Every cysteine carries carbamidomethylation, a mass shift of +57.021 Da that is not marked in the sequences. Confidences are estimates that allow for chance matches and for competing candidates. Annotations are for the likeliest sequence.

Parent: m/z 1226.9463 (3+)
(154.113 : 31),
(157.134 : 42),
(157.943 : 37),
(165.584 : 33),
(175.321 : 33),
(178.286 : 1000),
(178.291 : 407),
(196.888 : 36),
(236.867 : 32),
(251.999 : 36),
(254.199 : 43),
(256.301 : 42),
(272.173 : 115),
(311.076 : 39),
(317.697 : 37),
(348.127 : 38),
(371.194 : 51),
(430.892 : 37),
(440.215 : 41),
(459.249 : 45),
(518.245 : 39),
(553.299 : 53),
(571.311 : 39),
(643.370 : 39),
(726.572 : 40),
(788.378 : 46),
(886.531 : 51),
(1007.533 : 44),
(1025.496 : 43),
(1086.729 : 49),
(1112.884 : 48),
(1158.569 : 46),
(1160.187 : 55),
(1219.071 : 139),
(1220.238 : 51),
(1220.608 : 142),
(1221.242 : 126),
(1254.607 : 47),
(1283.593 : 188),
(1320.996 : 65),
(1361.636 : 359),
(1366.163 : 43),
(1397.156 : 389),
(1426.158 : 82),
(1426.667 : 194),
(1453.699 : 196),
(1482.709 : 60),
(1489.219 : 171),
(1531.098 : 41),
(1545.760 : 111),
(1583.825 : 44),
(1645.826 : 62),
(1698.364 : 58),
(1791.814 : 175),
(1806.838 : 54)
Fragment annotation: 459.25 y3; 643.37 y5; 1791.81 y15; 1219.07 y20^2+; 1283.59 y21^2+; 1361.64 y23^2+; 1397.16 y24^2+; 1453.70 y25^2+; 1489.22 y26^2+; 1545.76 y27^2+; 1645.83 y29^2+; 886.53 b9; 371.19 b4-18; 571.31 b6-18
Peptide call: TSSLSILAIAGVEPYQEKPGEEYMNEAQLAHFR 90%
Modified residues: none
Calculated monoisotopic mass: 3677.8036 Da
Precursor mass error: +3.7 ppm
Explained intensity: 36%
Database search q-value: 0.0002
Source protein: RNA polymerase-binding transcription factor DksA (dksA, P0ABS3)
Residues whose order the peaks leave open: T1-L4, S5-I6, G11-V12, P14-K18, P19-Q28, L29-A30, H31-R33

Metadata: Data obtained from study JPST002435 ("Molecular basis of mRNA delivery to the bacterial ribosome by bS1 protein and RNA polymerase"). The sample originates from Escherichia coli. Sample details: fraction: peptide SEC fraction 6. Cleavage enzyme: trypsin. Recorded with HCD fragmentation (instrument: Orbitrap Fusion Lumos).